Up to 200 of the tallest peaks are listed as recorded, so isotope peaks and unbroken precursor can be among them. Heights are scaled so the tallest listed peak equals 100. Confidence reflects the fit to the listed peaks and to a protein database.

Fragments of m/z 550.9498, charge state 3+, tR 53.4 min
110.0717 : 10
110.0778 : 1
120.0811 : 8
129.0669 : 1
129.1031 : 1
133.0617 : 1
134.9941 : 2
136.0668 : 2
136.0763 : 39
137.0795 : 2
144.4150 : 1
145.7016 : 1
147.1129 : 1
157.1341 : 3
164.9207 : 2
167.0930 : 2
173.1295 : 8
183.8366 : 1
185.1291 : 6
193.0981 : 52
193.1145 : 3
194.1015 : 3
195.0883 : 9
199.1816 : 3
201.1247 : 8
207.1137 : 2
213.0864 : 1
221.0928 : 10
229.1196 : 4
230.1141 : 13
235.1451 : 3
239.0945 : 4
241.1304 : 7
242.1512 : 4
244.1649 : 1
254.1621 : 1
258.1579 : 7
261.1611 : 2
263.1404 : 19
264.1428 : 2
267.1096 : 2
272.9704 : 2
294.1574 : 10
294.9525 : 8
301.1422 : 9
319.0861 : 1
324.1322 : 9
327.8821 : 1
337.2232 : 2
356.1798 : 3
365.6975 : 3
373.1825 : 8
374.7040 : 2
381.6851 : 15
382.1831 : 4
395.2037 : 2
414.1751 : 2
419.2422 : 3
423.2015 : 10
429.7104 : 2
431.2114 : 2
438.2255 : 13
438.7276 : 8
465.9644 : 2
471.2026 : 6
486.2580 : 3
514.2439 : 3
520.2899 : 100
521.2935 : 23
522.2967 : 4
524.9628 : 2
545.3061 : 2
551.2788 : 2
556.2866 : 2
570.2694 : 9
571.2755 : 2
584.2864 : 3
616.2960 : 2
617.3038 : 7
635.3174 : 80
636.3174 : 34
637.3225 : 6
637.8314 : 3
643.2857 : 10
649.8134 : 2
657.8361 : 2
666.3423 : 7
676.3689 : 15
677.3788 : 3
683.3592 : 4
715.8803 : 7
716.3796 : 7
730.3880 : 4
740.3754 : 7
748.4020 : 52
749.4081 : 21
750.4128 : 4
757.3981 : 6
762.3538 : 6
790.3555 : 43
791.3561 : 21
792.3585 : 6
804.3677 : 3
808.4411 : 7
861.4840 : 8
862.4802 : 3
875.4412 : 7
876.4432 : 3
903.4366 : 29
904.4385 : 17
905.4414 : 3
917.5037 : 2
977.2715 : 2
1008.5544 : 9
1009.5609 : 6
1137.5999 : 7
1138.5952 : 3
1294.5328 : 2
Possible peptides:
* GYVGHEFILDTRPF (secure)
PTMs: none
Calculated monoisotopic mass: 1649.8202 Da
Precursor mass error: +4.5 ppm
Bonds covered: 10 of 13
Observed mass: 1649.828 Da
Peak labels: immonium H at 110.0717, immonium F at 120.0811, immonium Y at 136.0763, immonium Y M+1 at 137.0795, int GH-CO at 167.0930, a2 at 193.0981, a2 M+1 at 194.1015, int GH at 195.0883, int LD-CO at 201.1247, b2 at 221.0928, int LD at 229.1196, int RP at 254.1621, int TR at 258.1579, int FI at 261.1611, y2 at 263.1404, y2 M+1 at 264.1428, int HE at 267.1096, int VGH at 294.1574, int GHE at 324.1322, y6-H2O++ at 365.6975, int DTR at 373.1825, y6++ at 374.7040, y3 at 419.2422, int VGHE at 423.2015, int GHEF at 471.2026, b5 at 514.2439, y4 at 520.2899, y4 M+1 at 521.2935, y4 M+2 at 522.2967, y5-H2O at 617.3038, y5 at 635.3174, y5 M+1 at 636.3174, y5 M+2 at 637.3225, b6 at 643.2857, y11-NH3++ at 657.8361, y11++ at 666.3423, y12++ at 715.8803, y12++ M+1 at 716.3796, y6-H2O at 730.3880, y6 at 748.4020, y6 M+1 at 749.4081, y6 M+2 at 750.4128, b7 at 790.3555, b7 M+1 at 791.3561, b7 M+2 at 792.3585, y7 at 861.4840, y7 M+1 at 862.4802, a8 at 875.4412, a8 M+1 at 876.4432, b8 at 903.4366, b8 M+1 at 904.4385, b8 M+2 at 905.4414, y8 at 1008.5544, y8 M+1 at 1009.5609, y9 at 1137.5999, y9 M+1 at 1138.5952

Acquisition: Sample organism: Homo sapiens. For these spectra the fragmentation method was HCD.